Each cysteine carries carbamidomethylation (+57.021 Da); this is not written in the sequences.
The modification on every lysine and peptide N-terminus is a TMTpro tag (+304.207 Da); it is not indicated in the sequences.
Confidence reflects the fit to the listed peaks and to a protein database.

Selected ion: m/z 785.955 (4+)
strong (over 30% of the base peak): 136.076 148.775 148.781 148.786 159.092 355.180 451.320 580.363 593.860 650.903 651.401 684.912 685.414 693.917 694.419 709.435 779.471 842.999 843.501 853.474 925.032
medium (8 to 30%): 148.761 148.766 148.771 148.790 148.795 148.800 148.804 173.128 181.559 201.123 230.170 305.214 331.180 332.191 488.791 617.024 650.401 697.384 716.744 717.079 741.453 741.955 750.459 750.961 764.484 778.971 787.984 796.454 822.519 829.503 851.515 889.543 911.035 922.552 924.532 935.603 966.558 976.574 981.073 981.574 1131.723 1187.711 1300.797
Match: RSDLLSPLLSLGQYLWAASLAEK with an M+1 precursor (0.85)
Modified residues: only the fixed ones
Cleavages seen: 17 of 22
Protein: Nuclear pore complex protein Nup133 (NUP133, Q8WUM0)
Position in protein: 843-865
Observed mass: 3139.791 Da (M+1 peak)
Stretches of unproven order: R1-D3, P7-L8, W16-A17
Marked peaks: 136.076 Y immonium | 159.092 W immonium | 173.128 internal LS-CO | 201.123 internal LS | 305.214 cleaved tag | 332.191 b3++ | 451.320 y1+ | 488.791 b6++ | 580.363 y2+ | 593.860 b8++ | 650.401 b9++ | 650.903 b9++ isotope | 651.401 y3+ | 684.912 b10-H2O++ | 685.414 b10-H2O++ isotope | 693.917 b10++ | 694.419 b10++ isotope | 741.453 b11-H2O++ | 741.955 b11-H2O++ isotope | 750.459 b11++ | 750.961 b11++ isotope | 764.484 y4+ | 778.971 b12++ | 779.471 b12++ isotope | 842.999 b13++ | 843.501 b13++ isotope | 851.515 y5+ | 889.543 b5+ | 922.552 y6+ | 924.532 b14++ | 925.032 b14++ isotope | 976.574 b6+ | 981.073 b15++ | 981.574 b15++ isotope

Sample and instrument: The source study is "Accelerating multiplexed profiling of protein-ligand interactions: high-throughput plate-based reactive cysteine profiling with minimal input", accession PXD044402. The sample analysed here came from Homo sapiens. HEK293T lysate (10–20 µg) treated with compounds (50 µM, 1 h), DBIA probe labelling, SP3 one-pot digestion (Lys-C/trypsin), TMT 18-plex labelling, streptavidin enrichment of probe-labelled cysteine peptides, fractionation, Orbitrap Eclipse LC-MS/MS. Sample conditions: strain: HEK293T; material: cell lysate; extract: DBIA-labelled cysteine peptides, streptavidin enrichment. The protease used was trypsin. Data were collected with HCD fragmentation on Orbitrap Eclipse.